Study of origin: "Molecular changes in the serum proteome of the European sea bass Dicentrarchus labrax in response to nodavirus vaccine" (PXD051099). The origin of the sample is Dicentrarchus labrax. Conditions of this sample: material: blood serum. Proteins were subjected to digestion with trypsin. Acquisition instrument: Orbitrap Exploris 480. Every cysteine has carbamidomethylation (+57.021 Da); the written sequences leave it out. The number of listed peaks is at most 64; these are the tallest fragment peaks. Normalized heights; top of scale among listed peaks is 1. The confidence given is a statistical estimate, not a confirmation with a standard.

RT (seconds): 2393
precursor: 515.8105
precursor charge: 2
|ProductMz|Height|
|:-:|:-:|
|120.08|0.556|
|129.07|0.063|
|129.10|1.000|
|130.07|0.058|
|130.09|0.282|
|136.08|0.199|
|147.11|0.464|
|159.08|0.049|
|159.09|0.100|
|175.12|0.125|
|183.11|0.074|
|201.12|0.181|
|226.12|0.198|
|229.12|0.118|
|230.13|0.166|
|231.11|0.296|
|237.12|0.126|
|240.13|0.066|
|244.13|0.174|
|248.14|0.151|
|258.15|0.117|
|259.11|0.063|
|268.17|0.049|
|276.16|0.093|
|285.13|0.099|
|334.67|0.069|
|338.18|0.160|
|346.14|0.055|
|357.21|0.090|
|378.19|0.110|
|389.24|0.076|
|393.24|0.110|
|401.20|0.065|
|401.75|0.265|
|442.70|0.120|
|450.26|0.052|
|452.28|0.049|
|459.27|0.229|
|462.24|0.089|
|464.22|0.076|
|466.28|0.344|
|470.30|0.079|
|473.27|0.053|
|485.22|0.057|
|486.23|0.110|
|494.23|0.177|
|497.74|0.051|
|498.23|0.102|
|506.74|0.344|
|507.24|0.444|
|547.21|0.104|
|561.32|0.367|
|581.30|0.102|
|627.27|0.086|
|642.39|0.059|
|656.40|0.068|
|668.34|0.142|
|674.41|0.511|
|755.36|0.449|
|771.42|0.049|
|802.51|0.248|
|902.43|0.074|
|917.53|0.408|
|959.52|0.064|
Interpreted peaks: y1 +K 147.11 | y2 +E 276.16 | y3 +L 389.24 | y5 +TA 561.32 | y6 +L 674.41 | y7 +K 802.51 | y7 2+ 401.75 | y8 +D 917.53 | y8 2+ 459.27 | b2 +ID 229.12 | b3 +K 357.21 | b4 +L 470.30 | b6 +TA 642.39 | y1-H2O 129.10 | y1-NH3 130.09 | y2-H2O 258.15 | y6-H2O 656.40 | y7-NH3 2+ 393.24 | y8-H2O 2+ 450.26 | b4-H2O 452.28 | a2 201.12
Match: IDKLTALEK
Probability correct: 0.99
Mods: none; Elemental formula: C46H83N11O15; Calculated monoisotopic mass: 1029.6070 Da; Precursor mass error: -0.5 ppm; Share of listed intensity explained: 44%; Cleavages seen: 7 of 8; Protein's organism: Dicentrarchus labrax